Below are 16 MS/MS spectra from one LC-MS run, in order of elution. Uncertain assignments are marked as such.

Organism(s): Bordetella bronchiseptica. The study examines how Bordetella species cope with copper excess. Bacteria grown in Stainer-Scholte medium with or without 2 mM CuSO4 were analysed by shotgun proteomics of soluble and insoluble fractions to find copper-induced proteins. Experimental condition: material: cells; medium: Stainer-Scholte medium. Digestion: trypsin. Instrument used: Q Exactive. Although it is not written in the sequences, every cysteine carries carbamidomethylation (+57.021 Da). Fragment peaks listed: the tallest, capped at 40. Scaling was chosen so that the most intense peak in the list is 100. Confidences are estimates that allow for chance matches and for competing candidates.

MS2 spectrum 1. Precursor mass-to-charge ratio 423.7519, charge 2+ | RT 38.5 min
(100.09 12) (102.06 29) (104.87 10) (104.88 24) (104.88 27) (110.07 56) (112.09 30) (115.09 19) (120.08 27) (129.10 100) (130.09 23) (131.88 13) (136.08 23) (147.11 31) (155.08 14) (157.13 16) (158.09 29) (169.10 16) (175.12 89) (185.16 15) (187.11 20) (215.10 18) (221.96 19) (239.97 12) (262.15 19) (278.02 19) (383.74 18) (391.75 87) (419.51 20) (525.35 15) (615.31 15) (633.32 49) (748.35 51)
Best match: unidentified

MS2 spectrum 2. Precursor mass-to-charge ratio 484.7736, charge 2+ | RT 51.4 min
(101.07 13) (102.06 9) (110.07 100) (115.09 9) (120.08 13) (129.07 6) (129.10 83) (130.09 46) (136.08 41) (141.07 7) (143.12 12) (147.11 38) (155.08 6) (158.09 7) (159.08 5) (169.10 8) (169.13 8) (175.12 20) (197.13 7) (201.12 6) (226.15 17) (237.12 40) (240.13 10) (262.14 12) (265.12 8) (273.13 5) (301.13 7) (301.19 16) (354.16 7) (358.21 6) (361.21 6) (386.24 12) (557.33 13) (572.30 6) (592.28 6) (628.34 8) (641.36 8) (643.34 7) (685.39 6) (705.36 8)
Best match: unidentified

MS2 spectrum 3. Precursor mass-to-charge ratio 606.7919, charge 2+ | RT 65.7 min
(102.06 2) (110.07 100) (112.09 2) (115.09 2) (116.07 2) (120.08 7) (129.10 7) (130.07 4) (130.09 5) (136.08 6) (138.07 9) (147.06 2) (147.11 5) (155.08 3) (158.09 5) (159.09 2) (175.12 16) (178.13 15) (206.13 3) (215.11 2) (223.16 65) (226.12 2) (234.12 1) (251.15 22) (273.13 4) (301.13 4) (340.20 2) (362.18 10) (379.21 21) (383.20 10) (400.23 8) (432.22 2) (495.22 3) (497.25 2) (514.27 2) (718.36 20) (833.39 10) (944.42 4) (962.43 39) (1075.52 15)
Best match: not identified

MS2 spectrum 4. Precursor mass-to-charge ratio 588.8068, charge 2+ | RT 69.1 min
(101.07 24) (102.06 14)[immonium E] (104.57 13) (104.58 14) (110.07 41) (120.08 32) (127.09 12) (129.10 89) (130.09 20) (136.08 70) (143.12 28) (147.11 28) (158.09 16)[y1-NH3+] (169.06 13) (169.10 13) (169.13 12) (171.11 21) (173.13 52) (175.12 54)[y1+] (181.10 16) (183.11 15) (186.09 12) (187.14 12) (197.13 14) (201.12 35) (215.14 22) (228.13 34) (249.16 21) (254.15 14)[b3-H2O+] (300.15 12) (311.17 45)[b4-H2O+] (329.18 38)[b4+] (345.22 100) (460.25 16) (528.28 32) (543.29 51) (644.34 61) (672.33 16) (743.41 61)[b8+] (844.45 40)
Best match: LASGELTAGMAR
Probability: 0.30

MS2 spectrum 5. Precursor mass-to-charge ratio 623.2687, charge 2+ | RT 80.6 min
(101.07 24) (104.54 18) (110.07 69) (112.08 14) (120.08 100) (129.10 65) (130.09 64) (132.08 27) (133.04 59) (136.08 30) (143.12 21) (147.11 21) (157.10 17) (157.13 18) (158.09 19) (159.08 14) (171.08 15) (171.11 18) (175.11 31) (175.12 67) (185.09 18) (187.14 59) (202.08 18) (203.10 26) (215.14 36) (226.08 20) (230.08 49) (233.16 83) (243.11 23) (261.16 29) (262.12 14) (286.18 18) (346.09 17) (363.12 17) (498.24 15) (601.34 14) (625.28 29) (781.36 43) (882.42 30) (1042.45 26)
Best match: no reliable match

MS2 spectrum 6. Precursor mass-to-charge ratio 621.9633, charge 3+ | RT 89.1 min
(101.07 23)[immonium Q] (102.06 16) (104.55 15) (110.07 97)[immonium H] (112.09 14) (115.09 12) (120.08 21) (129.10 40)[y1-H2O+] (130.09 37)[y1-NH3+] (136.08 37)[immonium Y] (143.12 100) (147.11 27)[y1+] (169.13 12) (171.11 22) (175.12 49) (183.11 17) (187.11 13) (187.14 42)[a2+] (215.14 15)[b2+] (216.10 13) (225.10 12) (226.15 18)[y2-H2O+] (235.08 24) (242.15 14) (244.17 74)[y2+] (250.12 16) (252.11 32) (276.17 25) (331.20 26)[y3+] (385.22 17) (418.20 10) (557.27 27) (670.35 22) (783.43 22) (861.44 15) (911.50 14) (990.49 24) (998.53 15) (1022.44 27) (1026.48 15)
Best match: LTQYSHGAGCGCKISPK
Probability: 0.70
Probably co-isolated: RIDGDILQSPK (2+, m/z 621.35): b3+ = 385.22 | b5+ = 557.27 | b6+ = 670.35 | b7+ = 783.43 | b8+ = 911.50 | b9+ = 998.53

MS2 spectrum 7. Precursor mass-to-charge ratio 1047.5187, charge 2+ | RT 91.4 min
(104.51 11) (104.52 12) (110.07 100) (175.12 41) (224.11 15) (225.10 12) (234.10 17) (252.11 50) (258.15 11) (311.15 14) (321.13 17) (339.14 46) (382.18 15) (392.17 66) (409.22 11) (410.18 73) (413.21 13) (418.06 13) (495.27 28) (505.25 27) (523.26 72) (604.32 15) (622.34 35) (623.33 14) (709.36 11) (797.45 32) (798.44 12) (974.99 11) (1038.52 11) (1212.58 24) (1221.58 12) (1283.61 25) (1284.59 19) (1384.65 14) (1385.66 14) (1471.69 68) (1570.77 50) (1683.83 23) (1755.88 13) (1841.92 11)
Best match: unknown

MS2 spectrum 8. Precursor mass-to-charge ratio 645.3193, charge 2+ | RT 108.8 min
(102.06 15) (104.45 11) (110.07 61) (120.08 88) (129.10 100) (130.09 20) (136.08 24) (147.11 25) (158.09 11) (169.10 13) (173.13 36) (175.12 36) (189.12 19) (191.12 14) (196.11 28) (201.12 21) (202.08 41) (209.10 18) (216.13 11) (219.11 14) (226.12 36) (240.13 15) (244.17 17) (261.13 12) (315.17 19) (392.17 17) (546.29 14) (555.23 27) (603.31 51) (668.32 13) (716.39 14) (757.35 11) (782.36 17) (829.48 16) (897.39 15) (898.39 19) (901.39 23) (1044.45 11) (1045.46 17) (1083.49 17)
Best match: unassigned

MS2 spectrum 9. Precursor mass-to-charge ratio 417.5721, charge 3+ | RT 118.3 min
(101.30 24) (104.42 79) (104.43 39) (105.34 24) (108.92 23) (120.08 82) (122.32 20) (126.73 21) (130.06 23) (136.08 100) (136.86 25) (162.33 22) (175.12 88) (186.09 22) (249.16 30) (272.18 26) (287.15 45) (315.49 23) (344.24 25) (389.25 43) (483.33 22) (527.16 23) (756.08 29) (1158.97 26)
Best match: unassigned

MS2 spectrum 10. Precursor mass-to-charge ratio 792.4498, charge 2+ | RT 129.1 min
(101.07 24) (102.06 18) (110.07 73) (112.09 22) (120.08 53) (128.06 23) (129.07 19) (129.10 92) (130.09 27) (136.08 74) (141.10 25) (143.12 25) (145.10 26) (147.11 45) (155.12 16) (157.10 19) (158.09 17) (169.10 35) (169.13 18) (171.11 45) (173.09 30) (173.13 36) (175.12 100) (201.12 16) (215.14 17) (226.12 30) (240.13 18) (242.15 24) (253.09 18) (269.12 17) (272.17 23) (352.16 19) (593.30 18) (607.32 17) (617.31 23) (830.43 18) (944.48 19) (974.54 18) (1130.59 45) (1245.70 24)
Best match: not identified

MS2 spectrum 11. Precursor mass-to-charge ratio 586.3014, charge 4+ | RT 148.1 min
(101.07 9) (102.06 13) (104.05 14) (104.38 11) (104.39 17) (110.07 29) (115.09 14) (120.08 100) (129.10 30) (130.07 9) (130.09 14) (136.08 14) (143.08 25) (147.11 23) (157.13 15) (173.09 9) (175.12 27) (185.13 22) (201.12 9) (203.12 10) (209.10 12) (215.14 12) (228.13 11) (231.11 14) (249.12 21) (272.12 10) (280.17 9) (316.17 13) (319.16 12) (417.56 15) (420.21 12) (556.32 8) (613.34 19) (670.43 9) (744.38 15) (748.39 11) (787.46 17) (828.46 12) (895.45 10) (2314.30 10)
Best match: not identified

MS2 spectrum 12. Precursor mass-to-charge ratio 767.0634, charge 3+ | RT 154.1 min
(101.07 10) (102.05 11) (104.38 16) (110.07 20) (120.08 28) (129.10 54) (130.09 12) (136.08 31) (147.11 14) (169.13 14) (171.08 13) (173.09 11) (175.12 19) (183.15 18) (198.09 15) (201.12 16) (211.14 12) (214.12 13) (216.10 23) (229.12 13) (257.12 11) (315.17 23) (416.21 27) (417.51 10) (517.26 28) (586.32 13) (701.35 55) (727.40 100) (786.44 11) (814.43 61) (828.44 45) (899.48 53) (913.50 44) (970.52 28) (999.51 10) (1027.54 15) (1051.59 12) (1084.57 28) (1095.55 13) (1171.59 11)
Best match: none found

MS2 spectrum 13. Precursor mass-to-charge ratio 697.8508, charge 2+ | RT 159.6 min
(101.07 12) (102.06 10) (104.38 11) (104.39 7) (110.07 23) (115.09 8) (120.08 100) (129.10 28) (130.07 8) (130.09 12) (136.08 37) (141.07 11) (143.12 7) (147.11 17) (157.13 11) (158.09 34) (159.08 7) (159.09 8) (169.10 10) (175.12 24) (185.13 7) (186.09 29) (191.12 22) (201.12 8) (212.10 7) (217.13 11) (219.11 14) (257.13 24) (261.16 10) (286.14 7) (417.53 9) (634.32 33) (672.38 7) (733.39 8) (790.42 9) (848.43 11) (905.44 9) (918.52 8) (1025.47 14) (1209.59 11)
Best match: no peptide assigned

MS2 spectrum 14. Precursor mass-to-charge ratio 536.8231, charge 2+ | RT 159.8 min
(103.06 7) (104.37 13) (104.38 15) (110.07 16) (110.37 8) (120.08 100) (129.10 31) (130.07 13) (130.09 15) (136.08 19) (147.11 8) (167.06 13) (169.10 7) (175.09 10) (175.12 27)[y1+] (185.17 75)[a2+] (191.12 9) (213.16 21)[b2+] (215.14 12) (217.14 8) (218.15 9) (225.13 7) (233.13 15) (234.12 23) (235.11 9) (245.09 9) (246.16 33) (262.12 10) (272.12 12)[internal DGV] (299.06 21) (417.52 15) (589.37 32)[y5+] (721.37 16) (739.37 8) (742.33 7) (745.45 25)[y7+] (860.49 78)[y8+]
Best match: VLDGVSLTLR
Probability: 0.80

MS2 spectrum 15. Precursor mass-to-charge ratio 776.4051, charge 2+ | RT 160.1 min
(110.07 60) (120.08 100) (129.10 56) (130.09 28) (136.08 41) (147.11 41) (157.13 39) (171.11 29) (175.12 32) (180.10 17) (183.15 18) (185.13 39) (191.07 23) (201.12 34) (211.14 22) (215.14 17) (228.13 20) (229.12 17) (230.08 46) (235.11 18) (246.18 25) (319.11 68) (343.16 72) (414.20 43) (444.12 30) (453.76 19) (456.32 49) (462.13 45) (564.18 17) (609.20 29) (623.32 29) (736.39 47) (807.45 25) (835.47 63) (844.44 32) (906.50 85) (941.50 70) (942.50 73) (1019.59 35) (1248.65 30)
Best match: none found

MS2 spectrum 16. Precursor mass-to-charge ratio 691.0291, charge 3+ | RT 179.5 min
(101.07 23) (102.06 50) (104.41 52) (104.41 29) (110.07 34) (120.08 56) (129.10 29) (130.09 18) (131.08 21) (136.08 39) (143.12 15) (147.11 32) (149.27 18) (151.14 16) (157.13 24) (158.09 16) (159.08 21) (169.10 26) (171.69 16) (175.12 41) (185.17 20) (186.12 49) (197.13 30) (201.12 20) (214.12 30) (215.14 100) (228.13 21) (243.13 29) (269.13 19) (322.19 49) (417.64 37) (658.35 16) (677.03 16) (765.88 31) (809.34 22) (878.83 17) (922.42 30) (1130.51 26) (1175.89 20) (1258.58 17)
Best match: no reliable match